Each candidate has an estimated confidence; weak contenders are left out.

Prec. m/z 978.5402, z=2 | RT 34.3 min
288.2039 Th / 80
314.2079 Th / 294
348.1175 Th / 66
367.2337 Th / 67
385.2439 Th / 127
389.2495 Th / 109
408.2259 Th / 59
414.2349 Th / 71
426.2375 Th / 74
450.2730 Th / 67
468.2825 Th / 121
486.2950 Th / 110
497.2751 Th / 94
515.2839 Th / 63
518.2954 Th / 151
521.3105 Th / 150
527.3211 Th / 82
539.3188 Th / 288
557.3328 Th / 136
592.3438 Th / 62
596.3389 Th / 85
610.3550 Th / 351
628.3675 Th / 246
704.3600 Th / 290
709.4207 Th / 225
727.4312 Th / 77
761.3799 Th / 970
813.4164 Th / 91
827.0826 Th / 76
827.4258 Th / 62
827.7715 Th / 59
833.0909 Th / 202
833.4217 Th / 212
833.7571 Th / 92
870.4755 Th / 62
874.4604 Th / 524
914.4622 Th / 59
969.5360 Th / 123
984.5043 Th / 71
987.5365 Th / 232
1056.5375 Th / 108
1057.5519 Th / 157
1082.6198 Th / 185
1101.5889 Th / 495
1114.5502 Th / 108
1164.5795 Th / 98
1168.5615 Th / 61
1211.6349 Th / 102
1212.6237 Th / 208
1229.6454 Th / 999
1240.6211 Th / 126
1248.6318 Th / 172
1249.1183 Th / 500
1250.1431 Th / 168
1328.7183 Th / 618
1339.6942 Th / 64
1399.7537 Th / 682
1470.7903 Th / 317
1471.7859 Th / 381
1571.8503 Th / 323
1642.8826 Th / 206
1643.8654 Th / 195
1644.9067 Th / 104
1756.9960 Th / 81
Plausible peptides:
* TVIATAAVQNLLGGEETIR 0.99
Mods: none; Calculated mass: 1955.0688 Da; Error: -1.5 ppm; Explained intensity: 71%; Bond coverage: 14 of 18; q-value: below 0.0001; Taxon: Myxococcus xanthus; Measured neutral mass: 1955.066 Da; Order not shown by the fragments: T1-I3, G14-E15, I18-R19
Identified fragments:
y11 1229.6454
y7 761.3799
y13 1399.7537
y12 1328.7183
y8 874.4604
y10 1101.5889
y14 M+1 1471.7859
b7-H2O 610.3550
y15 1571.8503
y14 1470.7903
b3 314.2079
y6 704.3600
b6-H2O 539.3188
b7 628.3675
y9 987.5365
b8-H2O 709.4207
y11-NH3 1212.6237
y16 1642.8826
b11 1082.6198
y4 518.2954
b6 557.3328
b4 385.2439
b10 969.5360
b5-H2O 468.2825
b5 486.2950
y3 389.2495
y11-H2O 1211.6349
y16-NH3 2+ 813.4164
y2 288.2039
b8 727.4312
b4-H2O 367.2337

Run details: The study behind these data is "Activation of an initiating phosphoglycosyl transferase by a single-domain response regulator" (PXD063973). The analysed material came from Myxococcus xanthus DK 1622. Proteolysis was carried out with trypsin. Acquisition: HCD on Orbitrap Exploris 480.